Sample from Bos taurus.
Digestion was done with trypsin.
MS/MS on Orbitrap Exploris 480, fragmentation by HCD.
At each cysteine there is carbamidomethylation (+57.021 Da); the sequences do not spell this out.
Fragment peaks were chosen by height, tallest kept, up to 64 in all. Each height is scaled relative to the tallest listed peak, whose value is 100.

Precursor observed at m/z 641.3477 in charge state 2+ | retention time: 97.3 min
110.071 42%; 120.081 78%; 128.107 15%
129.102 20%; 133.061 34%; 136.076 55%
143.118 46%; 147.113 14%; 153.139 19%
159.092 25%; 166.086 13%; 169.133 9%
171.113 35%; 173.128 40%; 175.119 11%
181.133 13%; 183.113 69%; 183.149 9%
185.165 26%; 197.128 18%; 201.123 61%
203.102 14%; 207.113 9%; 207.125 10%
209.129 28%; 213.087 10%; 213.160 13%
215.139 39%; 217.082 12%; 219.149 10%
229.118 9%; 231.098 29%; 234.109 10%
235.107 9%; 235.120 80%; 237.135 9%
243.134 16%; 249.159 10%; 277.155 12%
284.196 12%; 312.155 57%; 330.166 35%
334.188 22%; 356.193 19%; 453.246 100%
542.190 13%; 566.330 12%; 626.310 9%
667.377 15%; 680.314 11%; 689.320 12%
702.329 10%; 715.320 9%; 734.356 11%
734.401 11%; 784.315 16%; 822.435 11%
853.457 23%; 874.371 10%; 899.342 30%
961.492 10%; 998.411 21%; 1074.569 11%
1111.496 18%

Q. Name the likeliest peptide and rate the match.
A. VTEVWTLPHVT, confident

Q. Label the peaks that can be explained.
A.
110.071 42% [imm H]; 120.081 78% [unassigned]; 128.107 15% [unassigned]
129.102 20% [unassigned]; 133.061 34% [unassigned]; 136.076 55% [unassigned]
143.118 46% [unassigned]; 147.113 14% [unassigned]; 153.139 19% [unassigned]
159.092 25% [imm W]; 166.086 13% [unassigned]; 169.133 9% [unassigned]
171.113 35% [unassigned]; 173.128 40% [a2]; 175.119 11% [unassigned]
181.133 13% [unassigned]; 183.113 69% [b2-18]; 183.149 9% [unassigned]
185.165 26% [unassigned]; 197.128 18% [unassigned]; 201.123 61% [b2]
203.102 14% [unassigned]; 207.113 9% [unassigned]; 207.125 10% [unassigned]
209.129 28% [unassigned]; 213.087 10% [unassigned]; 213.160 13% [unassigned]
215.139 39% [unassigned]; 217.082 12% [unassigned]; 219.149 10% [unassigned]
229.118 9% [unassigned]; 231.098 29% [unassigned]; 234.109 10% [unassigned]
235.107 9% [unassigned]; 235.120 80% [unassigned]; 237.135 9% [unassigned]
243.134 16% [unassigned]; 249.159 10% [unassigned]; 277.155 12% [unassigned]
284.196 12% [unassigned]; 312.155 57% [b3-18]; 330.166 35% [b3]
334.188 22% [internal-PHV]; 356.193 19% [y3]; 453.246 100% [y4]
542.190 13% [unassigned]; 566.330 12% [y5]; 626.310 9% [unassigned]
667.377 15% [y6]; 680.314 11% [unassigned]; 689.320 12% [unassigned]
702.329 10% [unassigned]; 715.320 9% [unassigned]; 734.356 11% [unassigned]
734.401 11% [unassigned]; 784.315 16% [unassigned]; 822.435 11% [unassigned]
853.457 23% [y7]; 874.371 10% [unassigned]; 899.342 30% [unassigned]
961.492 10% [unassigned]; 998.411 21% [unassigned]; 1074.569 11% [unassigned]
1111.496 18% [unassigned]

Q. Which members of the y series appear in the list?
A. y3, y4, y5, y6 and y7.

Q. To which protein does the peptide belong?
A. Retinol-binding protein 3 (RBP3, P12661), residues 818 to 828.

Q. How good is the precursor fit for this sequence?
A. The computed m/z is 641.3455; the error is therefore +3.4 ppm.